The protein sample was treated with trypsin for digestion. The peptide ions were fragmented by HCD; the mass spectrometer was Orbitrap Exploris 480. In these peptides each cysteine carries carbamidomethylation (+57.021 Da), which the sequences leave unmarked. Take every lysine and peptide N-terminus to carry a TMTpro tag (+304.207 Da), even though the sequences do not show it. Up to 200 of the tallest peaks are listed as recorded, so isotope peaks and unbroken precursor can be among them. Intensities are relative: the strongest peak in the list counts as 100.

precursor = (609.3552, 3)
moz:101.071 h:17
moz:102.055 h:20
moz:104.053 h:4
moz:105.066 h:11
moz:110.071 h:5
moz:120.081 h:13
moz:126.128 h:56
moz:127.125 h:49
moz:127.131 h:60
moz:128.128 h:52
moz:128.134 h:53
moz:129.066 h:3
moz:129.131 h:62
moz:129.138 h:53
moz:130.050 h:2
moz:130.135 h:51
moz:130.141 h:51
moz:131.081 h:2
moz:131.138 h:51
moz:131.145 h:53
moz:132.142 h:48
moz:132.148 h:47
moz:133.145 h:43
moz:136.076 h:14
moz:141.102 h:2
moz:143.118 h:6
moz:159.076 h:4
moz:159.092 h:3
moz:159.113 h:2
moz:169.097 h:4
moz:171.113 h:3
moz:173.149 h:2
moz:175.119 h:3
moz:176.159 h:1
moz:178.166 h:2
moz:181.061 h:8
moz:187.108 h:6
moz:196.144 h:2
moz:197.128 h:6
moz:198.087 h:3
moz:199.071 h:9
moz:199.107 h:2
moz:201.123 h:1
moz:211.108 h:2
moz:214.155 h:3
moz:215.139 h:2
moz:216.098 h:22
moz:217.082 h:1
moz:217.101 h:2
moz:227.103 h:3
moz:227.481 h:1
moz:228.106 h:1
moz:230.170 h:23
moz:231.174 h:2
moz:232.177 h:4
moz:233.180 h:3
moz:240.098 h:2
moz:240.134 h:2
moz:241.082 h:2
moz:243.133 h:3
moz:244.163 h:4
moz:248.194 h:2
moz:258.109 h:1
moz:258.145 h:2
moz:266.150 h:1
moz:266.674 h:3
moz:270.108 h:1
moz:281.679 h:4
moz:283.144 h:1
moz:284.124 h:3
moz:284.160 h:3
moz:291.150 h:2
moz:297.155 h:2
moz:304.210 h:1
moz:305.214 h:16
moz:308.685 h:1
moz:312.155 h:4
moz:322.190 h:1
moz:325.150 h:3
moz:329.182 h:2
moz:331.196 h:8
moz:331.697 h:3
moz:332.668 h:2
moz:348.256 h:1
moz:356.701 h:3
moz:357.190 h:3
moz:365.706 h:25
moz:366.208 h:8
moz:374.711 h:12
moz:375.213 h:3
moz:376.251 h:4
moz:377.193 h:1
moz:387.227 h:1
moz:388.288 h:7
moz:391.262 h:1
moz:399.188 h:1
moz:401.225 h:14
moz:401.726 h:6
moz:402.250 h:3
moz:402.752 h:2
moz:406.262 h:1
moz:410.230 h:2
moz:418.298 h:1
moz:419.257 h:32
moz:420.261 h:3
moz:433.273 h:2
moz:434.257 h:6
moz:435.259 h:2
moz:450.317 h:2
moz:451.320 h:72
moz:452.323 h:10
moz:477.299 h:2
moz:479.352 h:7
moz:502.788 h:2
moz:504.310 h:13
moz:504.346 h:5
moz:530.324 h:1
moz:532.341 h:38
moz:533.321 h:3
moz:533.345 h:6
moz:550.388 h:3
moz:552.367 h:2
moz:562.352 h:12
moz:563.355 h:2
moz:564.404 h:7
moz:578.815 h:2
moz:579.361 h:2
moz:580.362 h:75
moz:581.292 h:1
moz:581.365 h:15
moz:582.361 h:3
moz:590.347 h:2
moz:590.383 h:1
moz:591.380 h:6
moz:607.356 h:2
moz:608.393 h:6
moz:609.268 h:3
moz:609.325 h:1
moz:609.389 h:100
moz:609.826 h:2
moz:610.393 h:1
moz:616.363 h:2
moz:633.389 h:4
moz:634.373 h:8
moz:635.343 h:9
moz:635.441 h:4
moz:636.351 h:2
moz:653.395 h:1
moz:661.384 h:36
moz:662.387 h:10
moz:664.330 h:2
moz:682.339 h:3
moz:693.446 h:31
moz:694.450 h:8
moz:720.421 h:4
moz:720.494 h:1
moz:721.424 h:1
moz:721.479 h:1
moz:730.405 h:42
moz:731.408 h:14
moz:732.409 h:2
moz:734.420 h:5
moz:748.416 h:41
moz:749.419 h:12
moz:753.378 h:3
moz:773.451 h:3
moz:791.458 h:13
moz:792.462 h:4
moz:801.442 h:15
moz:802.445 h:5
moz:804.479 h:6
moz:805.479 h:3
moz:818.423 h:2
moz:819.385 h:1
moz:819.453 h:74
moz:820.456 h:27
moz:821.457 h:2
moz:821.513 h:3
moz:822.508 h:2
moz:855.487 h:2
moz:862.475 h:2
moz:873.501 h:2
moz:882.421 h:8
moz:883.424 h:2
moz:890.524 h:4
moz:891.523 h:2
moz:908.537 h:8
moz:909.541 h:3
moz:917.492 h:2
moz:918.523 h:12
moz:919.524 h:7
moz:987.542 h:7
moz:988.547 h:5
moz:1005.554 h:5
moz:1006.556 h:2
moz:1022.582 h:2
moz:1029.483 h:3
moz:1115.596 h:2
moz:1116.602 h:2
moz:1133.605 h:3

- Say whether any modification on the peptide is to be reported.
  Modifications to report: none.

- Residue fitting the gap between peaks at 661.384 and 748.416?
  The distance between the peaks is 87.032, which fits the residue mass of serine (S), 87.032.

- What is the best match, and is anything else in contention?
  * NLESAVSQIEK [secure, 99%]

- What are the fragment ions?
  y1 (451.320); y2 (580.362); y3 (693.446); y4 (821.513); y5 (908.537); y6(2+) (504.310); b1 (419.257); b2 (532.341); b3 (661.384); b4 (748.416); b5 (819.453); b6 (918.523); b7 (1005.554); b8 (1133.605); y2-18 (562.352); y2-18(2+) (281.679); y4-17 (804.479); y4-18(2+) (402.250); y5-18 (890.524); b4-18 (730.405); b5-18 (801.442); b7-18 (987.542); b8-18 (1115.596); a1 (391.262); a2 (504.346); a3 (633.389); a4 (720.421); a5 (791.458); int(SA-28) (131.081); int(AV-28) (143.118); int(SA) (159.076); int(VS-28) (159.113); int(VS-18) (169.097); int(AV) (171.113); int(VS) (187.108); int(SQ-18) (198.087); int(ES-18) (199.071); int(LE-28) (215.139); int(SQ) (216.098); int(ES) (217.082); int(SAV-18) (240.134); int(LE) (243.133); int(SAV) (258.145); int(SQI) (329.182); Imm-Q (101.071); Imm-E (102.055); tag ion (305.214); reporter (126.128); reporter (127.125); reporter (127.131); reporter (128.128); reporter (128.134); reporter (129.131); reporter (129.138); reporter (130.135); reporter (130.141); reporter (131.138); reporter (131.145); reporter (132.142); reporter (132.148); reporter (133.145); int(SQ)+i (217.101); y4-18(2+)+i (402.752); b1+i (420.261); y1+i (452.323); b2+i (533.345); y2-18+i (563.355); y2+i (581.365); b3+i (662.387); y3+i (694.450); a4+i (721.424); b4-18+i (731.408); b4-18+2i (732.409); b4+i (749.419); a5+i (792.462); b5-18+i (802.445); y4-17+i (805.479); b5+i (820.456); b5+2i (821.457); y5-18+i (891.523); y5+i (909.541); b6+i (919.524); b7-18+i (988.547); b7+i (1006.556); b8-18+i (1116.602)